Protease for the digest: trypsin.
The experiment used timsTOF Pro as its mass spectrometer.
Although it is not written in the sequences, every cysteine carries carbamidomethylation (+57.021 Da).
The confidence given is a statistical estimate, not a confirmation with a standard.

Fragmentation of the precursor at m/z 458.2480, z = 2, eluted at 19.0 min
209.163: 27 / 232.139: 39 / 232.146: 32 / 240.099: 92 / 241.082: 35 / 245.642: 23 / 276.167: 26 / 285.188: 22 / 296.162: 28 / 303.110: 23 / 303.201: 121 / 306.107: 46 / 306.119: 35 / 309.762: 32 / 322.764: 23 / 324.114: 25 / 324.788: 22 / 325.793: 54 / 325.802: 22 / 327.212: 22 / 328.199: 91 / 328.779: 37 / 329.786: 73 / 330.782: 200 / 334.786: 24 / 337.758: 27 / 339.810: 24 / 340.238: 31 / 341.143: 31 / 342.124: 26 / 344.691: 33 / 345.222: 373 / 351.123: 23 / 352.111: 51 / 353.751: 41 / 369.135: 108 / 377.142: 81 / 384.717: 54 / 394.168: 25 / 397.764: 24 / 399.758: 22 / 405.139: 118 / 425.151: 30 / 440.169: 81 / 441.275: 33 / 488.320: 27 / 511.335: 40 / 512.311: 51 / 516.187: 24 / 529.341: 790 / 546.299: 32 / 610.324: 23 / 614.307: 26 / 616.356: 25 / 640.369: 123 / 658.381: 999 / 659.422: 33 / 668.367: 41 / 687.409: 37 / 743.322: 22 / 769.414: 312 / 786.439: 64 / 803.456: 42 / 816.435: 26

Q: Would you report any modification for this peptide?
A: None to report.

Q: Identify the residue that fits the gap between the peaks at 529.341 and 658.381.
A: gap=129.040; residue=glutamate (E); residue mass=129.043

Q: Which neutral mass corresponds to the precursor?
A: Taking the proton mass 1.00728 off the m/z and then multiplying by 2 gives 914.481 Da.

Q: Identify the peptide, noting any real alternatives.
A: EQEALLGR
Match confidence: 99%

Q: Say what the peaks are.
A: 232.139 -> y2+, 240.099 -> b2-H2O+, 241.082 -> b2-NH3+, 327.212 -> y3-H2O+, 328.199 -> y3-NH3+, 345.222 -> y3+, 369.135 -> b3-H2O+, 384.717 -> y7-H2O++, 440.169 -> b4-H2O+, 441.275 -> y4-NH3+, 512.311 -> y5-NH3+, 529.341 -> y5+, 640.369 -> y6-H2O+, 658.381 -> y6+, 769.414 -> y7-NH3+, 786.439 -> y7+

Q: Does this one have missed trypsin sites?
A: Missed sites: 0.

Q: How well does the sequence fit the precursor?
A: Calculated m/z: 458.2483; error: -0.8 ppm.

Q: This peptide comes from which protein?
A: 1-aminocyclopropane-1-carboxylate synthase homolog (inactive) like (ACCSL, A0AAA9T1J8), residues 202 to 209.

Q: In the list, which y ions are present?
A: y2, y3, y5, y6 and y7.